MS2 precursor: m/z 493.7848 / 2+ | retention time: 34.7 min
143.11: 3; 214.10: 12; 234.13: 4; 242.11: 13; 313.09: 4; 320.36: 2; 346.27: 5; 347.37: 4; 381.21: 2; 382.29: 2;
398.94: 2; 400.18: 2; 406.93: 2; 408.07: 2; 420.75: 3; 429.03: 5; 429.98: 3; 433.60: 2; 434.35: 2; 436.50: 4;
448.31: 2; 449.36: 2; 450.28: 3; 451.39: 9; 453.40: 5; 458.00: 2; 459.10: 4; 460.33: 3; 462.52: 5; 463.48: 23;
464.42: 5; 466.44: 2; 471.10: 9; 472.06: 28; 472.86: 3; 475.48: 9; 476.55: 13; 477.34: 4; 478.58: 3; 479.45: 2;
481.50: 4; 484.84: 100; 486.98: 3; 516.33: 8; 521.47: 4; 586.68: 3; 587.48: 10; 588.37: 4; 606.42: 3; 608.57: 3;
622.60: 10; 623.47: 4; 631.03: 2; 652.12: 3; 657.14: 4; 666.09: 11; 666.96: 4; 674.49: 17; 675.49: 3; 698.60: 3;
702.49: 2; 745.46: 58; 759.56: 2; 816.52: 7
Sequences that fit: {"(cam)-LAASAGIGAAK": "80%"}
Observed mass: 985.555 Da
Labelled peaks:
mz,ion
143.11,a1
214.10,a2
242.11,b2
313.09,b3
346.27,y4
382.29,b4-H2O
400.18,b4
453.40,b5-H2O
471.10,b5
484.84,precursor-H2O^2
516.33,y6
587.48,y7
588.37,y7 iso1
674.49,y8
675.49,y8 iso1
698.60,b8
745.46,y9
816.52,y10

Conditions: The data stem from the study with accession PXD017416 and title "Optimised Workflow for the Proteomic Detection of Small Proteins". The sample comes from Bacillus subtilis subsp. subtilis str. 168. Recorded for this sample: strain: 168 trp+; material: cells; extract: Lys-C digest; method: LTQ Orbitrap Elite, CID. Fragmentation was carried out by CID. Fragments were measured at unit resolution, so match them within 0.5 m/z.